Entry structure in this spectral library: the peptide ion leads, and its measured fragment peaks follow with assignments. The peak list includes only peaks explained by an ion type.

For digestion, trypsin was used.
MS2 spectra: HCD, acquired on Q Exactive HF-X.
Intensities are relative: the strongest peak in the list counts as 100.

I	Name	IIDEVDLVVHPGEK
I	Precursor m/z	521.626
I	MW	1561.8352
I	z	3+
110.073 / 8 imm. H; 129.104 / 7 y1-H2O; 147.115 / 8 y1; 199.183 / 100 a2; 201.126 / 13 int. ID-CO; 217.083 / 29 int. DE-CO;
227.178 / 20 b2; 229.121 / 18 int. ID; 245.080 / 67 int. DE; 328.191 / 9 int. VDL; 342.208 / 6 b3; 344.149 / 13 int. DEV;
358.165 / 13 int. IDE; 430.235 / 63 y4; 459.177 / 17 int. DEVD; 546.815 / 8 y10(2+); 549.283 / 7 y5-H2O; 567.298 / 20 y5;
666.365 / 36 y6; 668.848 / 14 y12(2+); 765.434 / 35 y7; 878.522 / 14 y8; 993.549 / 40 y9; 1092.624 / 10 y10
Probability correct: 99%

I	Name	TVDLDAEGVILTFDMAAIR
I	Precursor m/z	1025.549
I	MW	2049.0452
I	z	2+
173.131 / 38 a2; 175.121 / 25 y1; 201.126 / 41 b2; 229.122 / 16 int. DL; 316.155 / 57 b3; 344.149 / 21 int. DLD;
544.269 / 17 b5; 561.326 / 34 y5; 597.295 / 18 b6-H2O; 676.357 / 17 y6; 783.361 / 22 b8-H2O; 801.369 / 15 b8;
823.420 / 31 y7; 924.472 / 64 y8; 1037.557 / 82 y9; 1150.642 / 100 y10; 1249.707 / 19 y11; 1306.734 / 69 y12;
1435.779 / 32 y13; 1506.824 / 20 y14; 1621.842 / 19 y15
Probability correct: 90%